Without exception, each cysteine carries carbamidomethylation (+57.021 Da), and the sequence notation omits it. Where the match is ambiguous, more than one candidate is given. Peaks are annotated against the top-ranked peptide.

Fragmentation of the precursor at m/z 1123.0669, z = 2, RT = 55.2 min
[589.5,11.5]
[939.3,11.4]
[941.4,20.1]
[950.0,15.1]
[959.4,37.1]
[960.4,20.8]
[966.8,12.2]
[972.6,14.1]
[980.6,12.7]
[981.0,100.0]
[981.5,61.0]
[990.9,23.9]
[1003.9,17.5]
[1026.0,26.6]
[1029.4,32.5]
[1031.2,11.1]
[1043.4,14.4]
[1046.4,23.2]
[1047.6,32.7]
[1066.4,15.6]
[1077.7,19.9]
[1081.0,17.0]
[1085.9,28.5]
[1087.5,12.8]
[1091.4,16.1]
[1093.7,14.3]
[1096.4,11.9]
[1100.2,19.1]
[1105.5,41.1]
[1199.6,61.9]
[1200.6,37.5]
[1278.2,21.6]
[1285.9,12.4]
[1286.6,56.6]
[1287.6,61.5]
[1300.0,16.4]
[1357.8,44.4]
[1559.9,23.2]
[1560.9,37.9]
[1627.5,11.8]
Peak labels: {"589.5": "y5", "1199.6": "y11", "1286.6": "y12 +S", "1357.8": "y13 +A", "1559.9": "y15 +TT", "959.4": "b9", "1046.4": "b10 +S", "941.4": "b9-H2O", "960.4": "b9 isotope", "1200.6": "y11 isotope"}
ID: EVPCTVTTASPLDDAVLSELK
How sure: 90%
Alternatives: none found
Mods: only the fixed ones
Formula: C96H161N23O36S
Theoretical neutral mass: 2244.1195 Da
Cleavages seen: 5 of 20
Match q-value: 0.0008
Protein match: ATP synthase peripheral stalk subunit OSCP, mitochondrial (Atp5po, Q9DB20)
Protein positions: 138-158
Protein's organism: Mus musculus
Observed mass: 2244.119 Da
Cleavage: one end was not made by the enzyme

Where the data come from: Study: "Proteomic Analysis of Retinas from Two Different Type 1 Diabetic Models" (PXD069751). The sample was prepared from Mus musculus. Sample conditions: material: retina. Digest: trypsin. Fragmentation by CID; spectra measured on Orbitrap Eclipse. Fragment masses are of low resolution, good to about 0.5 m/z.